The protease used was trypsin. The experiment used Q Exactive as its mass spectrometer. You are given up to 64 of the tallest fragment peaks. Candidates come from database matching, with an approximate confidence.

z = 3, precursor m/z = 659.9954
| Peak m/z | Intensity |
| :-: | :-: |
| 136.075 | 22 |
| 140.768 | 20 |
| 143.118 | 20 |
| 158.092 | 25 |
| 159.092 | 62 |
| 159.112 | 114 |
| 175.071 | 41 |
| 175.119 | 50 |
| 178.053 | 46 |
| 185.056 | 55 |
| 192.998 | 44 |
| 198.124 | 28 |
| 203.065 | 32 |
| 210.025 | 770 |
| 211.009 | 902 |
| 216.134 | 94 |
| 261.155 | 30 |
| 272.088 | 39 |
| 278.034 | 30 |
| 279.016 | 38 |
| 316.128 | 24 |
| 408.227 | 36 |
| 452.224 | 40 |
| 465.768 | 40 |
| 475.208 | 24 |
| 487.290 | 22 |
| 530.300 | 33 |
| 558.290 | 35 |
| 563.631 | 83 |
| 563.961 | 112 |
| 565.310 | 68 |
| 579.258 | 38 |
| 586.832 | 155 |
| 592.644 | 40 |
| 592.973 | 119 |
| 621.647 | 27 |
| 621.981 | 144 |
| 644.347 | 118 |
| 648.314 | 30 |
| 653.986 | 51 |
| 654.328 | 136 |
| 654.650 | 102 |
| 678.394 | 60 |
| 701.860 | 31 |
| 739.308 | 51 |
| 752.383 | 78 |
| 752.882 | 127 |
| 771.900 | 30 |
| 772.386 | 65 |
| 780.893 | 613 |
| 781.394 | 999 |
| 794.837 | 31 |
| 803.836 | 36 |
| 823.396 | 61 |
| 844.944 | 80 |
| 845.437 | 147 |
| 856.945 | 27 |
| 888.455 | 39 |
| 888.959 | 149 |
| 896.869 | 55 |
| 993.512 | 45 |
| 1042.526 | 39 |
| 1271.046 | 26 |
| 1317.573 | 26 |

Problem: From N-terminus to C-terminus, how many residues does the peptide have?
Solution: Residues: 18.

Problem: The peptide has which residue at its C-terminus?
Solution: Arginine, i.e. R.

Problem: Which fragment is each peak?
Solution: 175.119 y(1) +R; 530.300 y(5); 465.768 y(8)++ +RLM; 586.832 y(10)++ +LE; 644.347 y(11)++ +D; 701.860 y(12)++ +D; 752.383 y(13)++ +T; 780.893 y(14)++ +G; 844.944 y(15)++ +K; 563.631 y(15)+++; 888.455 y(16)++ +S; 592.644 y(16)+++; 621.647 y(17)+++ +S; 203.065 b(2) +DS; 475.208 b(5) +SKG; 158.092 y(1)-NH3; 772.386 y(14)-NH3++; 185.056 b(2)-H2O; 272.088 b(3)-H2O; 175.071 a(2); 653.986 p-H2O+++; 563.961 y(15)+++ 13C; 752.882 y(13)++ 13C; 781.394 y(14)++ 13C

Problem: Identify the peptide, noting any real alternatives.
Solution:
1. DSSKGTDDLERLMNLAGR, 99%